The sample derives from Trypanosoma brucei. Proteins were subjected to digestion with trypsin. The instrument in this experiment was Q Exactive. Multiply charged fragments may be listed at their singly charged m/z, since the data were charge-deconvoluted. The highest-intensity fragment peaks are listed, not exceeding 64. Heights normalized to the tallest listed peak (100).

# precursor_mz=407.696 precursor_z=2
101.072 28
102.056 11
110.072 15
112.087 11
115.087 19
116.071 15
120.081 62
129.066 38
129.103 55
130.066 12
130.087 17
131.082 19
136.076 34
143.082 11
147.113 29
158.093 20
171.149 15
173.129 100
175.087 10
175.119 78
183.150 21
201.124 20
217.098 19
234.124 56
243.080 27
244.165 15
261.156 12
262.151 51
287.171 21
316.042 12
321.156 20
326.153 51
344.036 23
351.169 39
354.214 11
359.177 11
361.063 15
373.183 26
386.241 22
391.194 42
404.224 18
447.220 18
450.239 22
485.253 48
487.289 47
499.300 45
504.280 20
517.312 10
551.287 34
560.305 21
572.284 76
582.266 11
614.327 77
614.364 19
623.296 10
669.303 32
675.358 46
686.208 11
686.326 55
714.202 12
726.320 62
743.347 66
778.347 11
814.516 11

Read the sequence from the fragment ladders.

For precursor m/z 407.696 and charge 2+: neutral mass 813.377 Da.

y series from the C-terminal end, starting value H2O + H+ (19.018):
y1 175.119: +156.101 = R
y3 485.253: +310.134 = a gap that may be F + Y (this step gives no order)
y4 572.284: +87.031 = S
y5 686.326: +114.042 = N
y6 743.347: +57.021 = G
From the last y ion to the whole peptide (MH+): 71.04 = A

Putting the steps together: AGNS<310.134>R. This is not a full sequence.

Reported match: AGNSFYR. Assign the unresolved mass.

The gap of 310.134 is FY, calculated 310.132.
The whole peptide comes to 813.377 Da, against 813.377 measured.

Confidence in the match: 0.99
Identified fragments: 175.119: y1; 572.284: y4; 743.347: y6; 120.081: F immonium; 726.320: y6-NH3; 686.326: y5; 485.253: y3; 129.066: b2; 136.076: Y immonium; 669.303: y5-NH3; 101.072: a2; 321.156: y2-NH3; 158.093: y1-NH3; 112.087: R-NH3 immonium